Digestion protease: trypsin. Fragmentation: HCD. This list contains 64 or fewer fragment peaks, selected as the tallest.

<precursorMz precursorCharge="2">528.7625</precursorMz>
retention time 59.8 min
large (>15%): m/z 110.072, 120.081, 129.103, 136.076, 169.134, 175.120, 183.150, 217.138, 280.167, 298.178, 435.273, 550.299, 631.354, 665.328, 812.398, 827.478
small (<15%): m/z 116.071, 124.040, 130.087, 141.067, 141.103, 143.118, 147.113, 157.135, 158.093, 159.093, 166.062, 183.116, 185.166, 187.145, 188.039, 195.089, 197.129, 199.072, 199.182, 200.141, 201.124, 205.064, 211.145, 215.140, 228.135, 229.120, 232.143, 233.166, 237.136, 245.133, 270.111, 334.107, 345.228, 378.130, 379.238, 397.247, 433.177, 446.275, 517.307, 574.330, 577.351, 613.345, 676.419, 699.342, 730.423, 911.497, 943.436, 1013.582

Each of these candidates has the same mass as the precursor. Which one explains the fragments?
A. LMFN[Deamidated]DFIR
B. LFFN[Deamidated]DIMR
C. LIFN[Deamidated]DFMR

A: LMFN[Deamidated]DFIR. How many b and y ions does each candidate match? 7 for A, 2 for B and 2 for C.

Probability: 99%
Peak annotations: 120.081: Imm-F, 158.093: y1-17, 175.120: y1, 217.138: a2, 245.133: b2, 378.130: int(FN[Deamidated]D), 435.273: y3, 550.299: y4, 665.328: y5, 812.398: y6, 943.436: y7